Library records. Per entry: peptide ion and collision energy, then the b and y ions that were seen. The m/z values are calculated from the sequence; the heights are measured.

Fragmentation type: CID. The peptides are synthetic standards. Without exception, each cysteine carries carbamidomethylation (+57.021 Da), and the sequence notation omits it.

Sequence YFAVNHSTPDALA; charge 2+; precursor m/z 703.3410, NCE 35
[203.139]=0.01 [y2]  [274.176]=0.01 [y3]  [311.139]=0.05 [b2]  [382.176]=0.03 [b3]
[389.203]=0.01 [y4]  [406.201]=0.01 [y8^2+]  [463.222]=0.01 [y9^2+]  [481.245]=0.03 [b4]
[486.256]=0.32 [y5]  [509.243]=0.01 [b9^2+]  [512.757]=0.02 [y10^2+]  [548.275]=0.02 [y11^2+]
[566.757]=0.02 [b10^2+]  [587.304]=0.05 [y6]  [595.287]=0.04 [b5]  [602.275]=0.49 [b11^2+]
[658.817]=1.00 [b12^2+]  [674.336]=0.10 [y7]  [732.346]=0.03 [b6]  [811.394]=0.02 [y8]
[819.378]=0.03 [b7]  [920.426]=0.51 [b8]  [925.437]=0.06 [y9]  [1017.479]=0.01 [b9]
[1024.506]=0.03 [y10]  [1095.543]=0.07 [y11]  [1132.506]=0.04 [b10]  [1203.543]=0.23 [b11]
[1242.611]=0.01 [y12]  [1316.627]=0.01 [b12]

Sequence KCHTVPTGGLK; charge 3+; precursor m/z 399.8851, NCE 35
[145.070]=0.01 [b2^2+]  [147.113]=0.01 [y1]  [159.113]=0.01 [y3^2+]  [213.600]=0.01 [b3^2+]
[238.147]=0.01 [y5^2+]  [260.197]=0.01 [y2]  [264.123]=0.04 [b4^2+]  [286.674]=0.65 [y6^2+]
[289.133]=0.01 [b2]  [313.658]=1.00 [b5^2+]  [317.218]=0.01 [y3]  [336.208]=0.02 [y7^2+]
[362.184]=0.02 [b6^2+]  [374.240]=0.02 [y4]  [412.708]=0.01 [b7^2+]  [426.192]=0.03 [b3]
[441.219]=0.01 [b8^2+]  [455.261]=0.01 [y9^2+]  [469.729]=0.01 [b9^2+]  [475.287]=0.03 [y5]
[526.271]=0.02 [b10^2+]  [527.240]=0.09 [b4]  [535.277]=0.05 [y10^2+]  [572.340]=0.94 [y6]
[626.308]=0.17 [b5]  [671.409]=0.01 [y7]  [723.361]=0.01 [b6]  [772.456]=0.01 [y8]
[824.408]=0.01 [b7]  [938.451]=0.01 [b9]

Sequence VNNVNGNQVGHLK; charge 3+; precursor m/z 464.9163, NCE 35
[130.602]=0.01 [y2^2+]  [147.113]=0.01 [y1]  [199.132]=0.01 [y3^2+]  [214.119]=0.12 [b2]
[227.642]=0.01 [y4^2+]  [260.197]=0.01 [y2]  [277.176]=0.01 [y5^2+]  [328.162]=0.05 [b3]
[341.206]=0.01 [y6^2+]  [397.256]=0.02 [y3]  [398.227]=0.03 [y7^2+]  [426.738]=0.05 [y8^2+]
[427.230]=0.09 [b4]  [483.759]=0.37 [y9^2+]  [533.294]=0.23 [y10^2+]  [541.273]=0.02 [b5]
[553.346]=0.07 [y5]  [567.276]=0.02 [b11^2+]  [590.315]=1.00 [y11^2+]  [598.294]=0.01 [b6]
[623.818]=0.02 [b12^2+]  [647.337]=0.60 [y12^2+]  [681.404]=0.02 [y6]  [712.337]=0.01 [b7]
[795.447]=0.01 [y7]  [840.396]=0.02 [b8]  [852.469]=0.01 [y8]  [939.464]=0.01 [b9]
[966.512]=0.01 [y9]  [996.486]=0.01 [b10]  [1065.580]=0.01 [y10]

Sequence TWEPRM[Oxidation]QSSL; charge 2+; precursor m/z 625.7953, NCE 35
[219.134]=0.03 [y2]  [288.134]=0.46 [b2]  [306.166]=0.01 [y3]  [369.184]=0.01 [y6^2+]
[409.187]=0.01 [b6^2+]  [417.177]=0.28 [b3]  [434.225]=0.01 [y4]  [473.216]=0.06 [b7^2+]
[482.232]=0.08 [y8^2+]  [514.230]=0.01 [b4]  [516.732]=0.12 [b8^2+]  [560.248]=0.24 [b9^2+]
[575.271]=0.05 [y9^2+]  [581.260]=0.03 [y5]  [670.331]=0.02 [b5]  [737.361]=0.02 [y6]
[817.366]=0.04 [b6]  [834.414]=1.00 [y7]  [945.425]=0.11 [b7]  [963.456]=0.64 [y8]
[1032.457]=0.06 [b8]  [1119.489]=0.01 [b9]  [1149.536]=0.01 [y9]

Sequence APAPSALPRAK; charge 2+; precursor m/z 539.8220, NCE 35
[169.097]=0.08 [b2]  [218.150]=0.01 [y2]  [240.134]=0.16 [b3]  [328.216]=0.01 [y6^2+]
[337.187]=0.01 [b4]  [371.732]=0.02 [y7^2+]  [374.251]=0.01 [y3]  [420.259]=1.00 [y8^2+]
[424.219]=0.03 [b5]  [455.777]=0.46 [y9^2+]  [466.769]=0.03 [b10^2+]  [471.304]=0.26 [y4]
[495.256]=0.06 [b6]  [504.303]=0.24 [y10^2+]  [584.388]=0.11 [y5]  [608.340]=0.09 [b7]
[655.425]=0.08 [y6]  [705.393]=0.01 [b8]  [742.457]=0.10 [y7]  [839.510]=0.66 [y8]
[861.494]=0.01 [b9]  [910.547]=0.18 [y9]  [932.531]=0.01 [b10]  [1007.600]=0.01 [y10]

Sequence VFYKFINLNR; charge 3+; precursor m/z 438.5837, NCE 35
[145.085]=0.01 [y2^2+]  [175.119]=0.01 [y1]  [201.627]=0.01 [y3^2+]  [247.144]=0.16 [b2]
[258.648]=0.01 [y4^2+]  [269.655]=0.01 [b4^2+]  [289.162]=0.02 [y2]  [315.190]=0.01 [y5^2+]
[343.189]=0.01 [b5^2+]  [399.731]=0.01 [b6^2+]  [402.246]=0.05 [y3]  [410.207]=0.02 [b3]
[452.772]=0.04 [y7^2+]  [456.753]=0.01 [b7^2+]  [513.295]=0.01 [b8^2+]  [516.289]=0.04 [y4]
[534.303]=1.00 [y8^2+]  [538.302]=0.01 [b4]  [607.838]=0.43 [y9^2+]  [629.373]=0.02 [y5]
[685.371]=0.01 [b5]  [776.441]=0.03 [y6]  [798.455]=0.01 [b6]  [904.536]=0.01 [y7]
[912.498]=0.01 [b7]  [1025.582]=0.01 [b8]

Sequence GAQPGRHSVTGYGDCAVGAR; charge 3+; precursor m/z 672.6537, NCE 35
[237.145]=0.01 [y5^2+]  [246.156]=0.01 [y2]  [257.124]=0.01 [b3]  [284.154]=0.01 [b6^2+]
[303.178]=0.03 [y3]  [317.160]=0.01 [y6^2+]  [352.683]=0.01 [b7^2+]  [354.177]=0.01 [b4]
[374.674]=0.01 [y7^2+]  [396.199]=0.03 [b8^2+]  [402.246]=0.03 [y4]  [403.185]=0.01 [y8^2+]
[411.199]=0.01 [b5]  [445.733]=0.06 [b9^2+]  [473.283]=0.04 [y5]  [484.716]=0.03 [y9^2+]
[496.257]=0.06 [b10^2+]  [513.227]=0.01 [y10^2+]  [524.768]=0.09 [b11^2+]  [563.751]=0.06 [y11^2+]
[567.300]=0.02 [b6]  [606.299]=0.13 [b12^2+]  [613.285]=0.01 [y12^2+]  [633.314]=0.10 [y6]
[634.810]=0.10 [b13^2+]  [692.324]=0.08 [b14^2+]  [704.359]=0.02 [b7]  [725.331]=0.04 [y14^2+]
[748.341]=0.06 [y7]  [772.339]=0.04 [b15^2+]  [791.391]=0.02 [b8]  [803.381]=0.01 [y15^2+]
[805.362]=0.21 [y8]  [807.858]=0.04 [b16^2+]  [831.892]=0.04 [y16^2+]  [857.392]=0.09 [b17^2+]
[880.418]=1.00 [y17^2+]  [885.902]=0.02 [b18^2+]  [890.459]=0.04 [b9]  [921.421]=0.03 [b19^2+]
[944.448]=0.03 [y18^2+]  [968.425]=0.06 [y9]  [991.507]=0.01 [b10]  [1025.447]=0.09 [y10]
[1048.528]=0.01 [b11]  [1126.495]=0.11 [y11]  [1211.592]=0.01 [b12]  [1225.563]=0.01 [y12]
[1268.613]=0.01 [b13]  [1312.595]=0.01 [y13]  [1383.640]=0.01 [b14]  [1449.654]=0.01 [y14]

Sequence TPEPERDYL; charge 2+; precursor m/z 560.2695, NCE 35
[199.108]=0.15 [b2]  [295.165]=0.04 [y2]  [328.150]=0.23 [b3]  [348.172]=0.01 [y5^2+]
[396.698]=0.04 [y6^2+]  [410.192]=0.01 [y3]  [413.190]=0.12 [b7^2+]  [425.203]=0.01 [b4]
[461.219]=0.02 [y7^2+]  [494.722]=0.31 [b8^2+]  [509.746]=0.57 [y8^2+]  [554.246]=0.01 [b5]
[566.293]=0.04 [y4]  [695.336]=0.03 [y5]  [710.347]=0.02 [b6]  [792.389]=1.00 [y6]
[825.374]=0.06 [b7]  [921.431]=0.21 [y7]  [988.437]=0.04 [b8]  [1018.484]=0.01 [y8]